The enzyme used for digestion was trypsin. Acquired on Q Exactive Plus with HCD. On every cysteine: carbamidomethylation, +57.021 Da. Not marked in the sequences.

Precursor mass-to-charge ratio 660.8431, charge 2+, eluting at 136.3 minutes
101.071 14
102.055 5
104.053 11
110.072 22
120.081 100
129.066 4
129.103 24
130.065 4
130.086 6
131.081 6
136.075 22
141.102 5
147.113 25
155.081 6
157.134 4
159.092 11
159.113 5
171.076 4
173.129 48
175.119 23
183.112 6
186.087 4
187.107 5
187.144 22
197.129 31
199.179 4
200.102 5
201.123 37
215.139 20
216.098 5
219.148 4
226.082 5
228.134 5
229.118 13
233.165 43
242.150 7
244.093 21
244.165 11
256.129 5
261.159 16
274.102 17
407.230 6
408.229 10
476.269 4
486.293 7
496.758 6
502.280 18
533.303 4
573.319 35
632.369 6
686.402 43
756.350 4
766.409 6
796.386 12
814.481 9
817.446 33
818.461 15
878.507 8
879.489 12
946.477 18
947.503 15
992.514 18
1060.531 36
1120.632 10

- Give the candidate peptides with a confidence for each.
  1. FLNEMIAPVMR (prob. 99%)

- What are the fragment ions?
  immonium E 102.06; immonium M 104.05; immonium F 120.08; y(1) 175.12; a(2) 233.17; b(2) 261.16; y(4) 502.28; y(5) 573.32; y(6) 686.40; y(7) 817.45; y(8) 946.48; y(9) 1060.53